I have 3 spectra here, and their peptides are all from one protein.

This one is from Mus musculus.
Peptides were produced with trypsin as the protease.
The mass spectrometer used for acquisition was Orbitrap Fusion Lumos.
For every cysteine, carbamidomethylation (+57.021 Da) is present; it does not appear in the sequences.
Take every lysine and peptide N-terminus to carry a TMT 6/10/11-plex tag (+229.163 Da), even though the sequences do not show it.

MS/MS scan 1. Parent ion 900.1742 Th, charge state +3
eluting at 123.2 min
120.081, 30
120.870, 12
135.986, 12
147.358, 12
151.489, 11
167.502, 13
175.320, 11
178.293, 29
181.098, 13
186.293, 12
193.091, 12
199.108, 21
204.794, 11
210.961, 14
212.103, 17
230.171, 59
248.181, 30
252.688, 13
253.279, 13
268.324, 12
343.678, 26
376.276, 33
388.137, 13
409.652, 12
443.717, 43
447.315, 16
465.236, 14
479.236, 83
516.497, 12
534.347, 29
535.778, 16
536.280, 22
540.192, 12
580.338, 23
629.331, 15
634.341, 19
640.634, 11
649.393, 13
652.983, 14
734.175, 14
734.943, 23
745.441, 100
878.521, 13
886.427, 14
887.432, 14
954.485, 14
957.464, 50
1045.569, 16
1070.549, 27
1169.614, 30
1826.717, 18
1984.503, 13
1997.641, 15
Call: FDHGAEAIVPTLFNLVPNSAK 99%
Ion assignments: 120.081 Imm-F; 181.098 int PT-H2O; 199.108 int PT; 212.103 int PN; 230.171 whole tag; 343.678 b4++; 376.276 y1; 443.717 b6++; 447.315 y2; 479.236 b7++; 534.347 y3; 535.778 b8++; 629.331 b3; 745.441 y5; 886.427 b6; 887.432 b6 isotope; 957.464 b7; 1070.549 b8; 1169.614 b9

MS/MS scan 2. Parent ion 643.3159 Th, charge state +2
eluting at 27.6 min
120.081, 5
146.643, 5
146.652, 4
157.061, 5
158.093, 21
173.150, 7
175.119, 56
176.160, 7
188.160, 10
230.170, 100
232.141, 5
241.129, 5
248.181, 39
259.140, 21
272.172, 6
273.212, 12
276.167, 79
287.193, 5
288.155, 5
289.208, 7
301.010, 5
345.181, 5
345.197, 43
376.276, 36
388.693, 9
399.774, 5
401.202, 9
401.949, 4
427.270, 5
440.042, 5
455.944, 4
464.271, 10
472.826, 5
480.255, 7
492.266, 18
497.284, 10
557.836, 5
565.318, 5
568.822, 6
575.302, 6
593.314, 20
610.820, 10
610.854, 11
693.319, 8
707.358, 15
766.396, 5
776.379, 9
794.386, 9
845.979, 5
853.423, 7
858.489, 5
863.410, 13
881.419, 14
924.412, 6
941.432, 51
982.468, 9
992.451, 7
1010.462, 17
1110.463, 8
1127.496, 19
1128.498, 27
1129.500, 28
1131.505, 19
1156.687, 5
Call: DFTNSSETR 99%
Ion assignments: 120.081 Imm-F; 158.093 y1-NH3; 175.119 y1; 230.170 whole tag; 259.140 y2-NH3; 276.167 y2; 345.197 b1; 464.271 a2; 492.266 b2; 565.318 a3; 575.302 b3-H2O; 593.314 b3; 693.319 y6; 707.358 b4; 766.396 a5; 776.379 b5-H2O; 794.386 b5; 853.423 a6; 863.410 b6-H2O; 881.419 b6; 924.412 y8-NH3; 941.432 y8; 982.468 a7; 992.451 b7-H2O; 1010.462 b7

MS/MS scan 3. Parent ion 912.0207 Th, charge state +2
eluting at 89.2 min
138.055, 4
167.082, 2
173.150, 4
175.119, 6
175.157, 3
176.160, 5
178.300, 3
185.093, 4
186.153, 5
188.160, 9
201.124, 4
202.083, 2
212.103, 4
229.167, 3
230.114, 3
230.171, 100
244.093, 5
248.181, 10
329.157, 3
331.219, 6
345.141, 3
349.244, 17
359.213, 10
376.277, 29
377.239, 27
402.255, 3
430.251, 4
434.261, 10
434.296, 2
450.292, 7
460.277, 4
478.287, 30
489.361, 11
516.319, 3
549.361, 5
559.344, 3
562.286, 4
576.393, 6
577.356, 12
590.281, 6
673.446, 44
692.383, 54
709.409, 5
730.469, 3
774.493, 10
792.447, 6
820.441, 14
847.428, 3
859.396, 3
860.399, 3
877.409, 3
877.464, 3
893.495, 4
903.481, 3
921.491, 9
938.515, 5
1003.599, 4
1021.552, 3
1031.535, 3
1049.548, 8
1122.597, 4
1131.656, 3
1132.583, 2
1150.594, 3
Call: FTVDQTQTPSLK 99%
Ion assignments: 167.082 int PS-H2O; 185.093 int PS; 201.124 int TV; 212.103 int QT-H2O; 230.114 int QT; 230.171 whole tag; 244.093 int DQ; 345.141 int DQT; 349.244 a1; 376.277 y1; 377.239 b1; 450.292 a2; 460.277 b2-H2O; 478.287 b2; 489.361 y2; 549.361 a3; 559.344 b3-H2O; 576.393 y3; 577.356 b3; 673.446 y4; 692.383 b4; 774.493 y5; 792.447 a5; 820.441 b5; 893.495 a6; 903.481 b6-H2O; 921.491 b6; 1003.599 y7; 1021.552 a7; 1031.535 b7-H2O; 1049.548 b7; 1122.597 a8; 1131.656 y8; 1132.583 b8-H2O; 1150.594 b8

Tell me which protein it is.
CLIP-associating protein 2 (Clasp2, Q8BRT1).

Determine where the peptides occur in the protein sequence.
FDHGAEAIVPTLFNLVPNSAK (177-197), FTVDQTQTPSLK (772-783), DFTNSSETR (803-811).

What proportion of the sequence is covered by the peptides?
42 of 1286 residues covered (3%).